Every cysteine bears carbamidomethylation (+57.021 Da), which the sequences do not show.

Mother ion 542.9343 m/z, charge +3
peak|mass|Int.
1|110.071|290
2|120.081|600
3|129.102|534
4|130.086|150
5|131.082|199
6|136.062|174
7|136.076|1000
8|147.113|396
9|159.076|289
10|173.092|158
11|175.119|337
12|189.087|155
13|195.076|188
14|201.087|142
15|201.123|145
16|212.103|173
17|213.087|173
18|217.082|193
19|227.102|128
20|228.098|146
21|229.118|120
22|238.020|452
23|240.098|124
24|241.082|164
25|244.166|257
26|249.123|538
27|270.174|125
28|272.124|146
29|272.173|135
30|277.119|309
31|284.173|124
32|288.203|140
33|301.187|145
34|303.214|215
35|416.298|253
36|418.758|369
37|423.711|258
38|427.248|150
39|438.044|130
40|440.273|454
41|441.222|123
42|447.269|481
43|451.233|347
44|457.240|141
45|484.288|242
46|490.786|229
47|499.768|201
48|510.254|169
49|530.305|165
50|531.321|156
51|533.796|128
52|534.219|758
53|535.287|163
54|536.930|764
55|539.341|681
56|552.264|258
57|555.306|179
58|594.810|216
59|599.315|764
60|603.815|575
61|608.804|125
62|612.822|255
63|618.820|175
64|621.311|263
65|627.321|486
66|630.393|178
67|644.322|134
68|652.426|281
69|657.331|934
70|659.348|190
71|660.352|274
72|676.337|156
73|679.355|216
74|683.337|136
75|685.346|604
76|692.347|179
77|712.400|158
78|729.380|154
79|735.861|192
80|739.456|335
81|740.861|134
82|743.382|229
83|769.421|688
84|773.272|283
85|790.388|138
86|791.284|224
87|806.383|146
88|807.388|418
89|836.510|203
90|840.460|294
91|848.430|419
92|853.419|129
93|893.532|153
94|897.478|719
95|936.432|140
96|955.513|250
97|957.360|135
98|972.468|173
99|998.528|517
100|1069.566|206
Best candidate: QEYD(-h2o)ESGPSIVHRK, 85%
Modified residues: dehydration on D4
Precursor error: +0.8 ppm
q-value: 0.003
Neutral mass: 1625.781 Da
Stretches of unproven order: Q1-E2
Ion assignments:
110.071: Imm-H
129.102: y1-H2O
130.086: y1-NH3
136.076: Imm-Y
147.113: y1
240.098: b2-H2O
241.082: b2-NH3
270.174: y4^2
303.214: y2
418.758: y7^2
440.273: y3
447.269: y8^2
490.786: y9^2
536.930: parent-H2O^3
539.341: y4
555.306: y10^2
594.810: y11-H2O^2
603.815: y11^2
652.426: y5
676.337: y12-H2O^2
685.346: y12^2
739.456: y6
740.861: y13-H2O^2
773.272: b7-H2O
791.284: b7
836.510: y7
893.532: y8
957.360: b9-H2O

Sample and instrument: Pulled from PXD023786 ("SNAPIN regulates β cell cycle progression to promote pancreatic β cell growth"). Sample source (organism): Mus musculus. Sample details: strain: Min6; material: pancreatic beta cell line cells; treatment: anti-Flag pull-down; extract: Flag immunoprecipitation eluate. Protease: trypsin. Spectra were acquired by HCD fragmentation; the instrument was Orbitrap Fusion Lumos.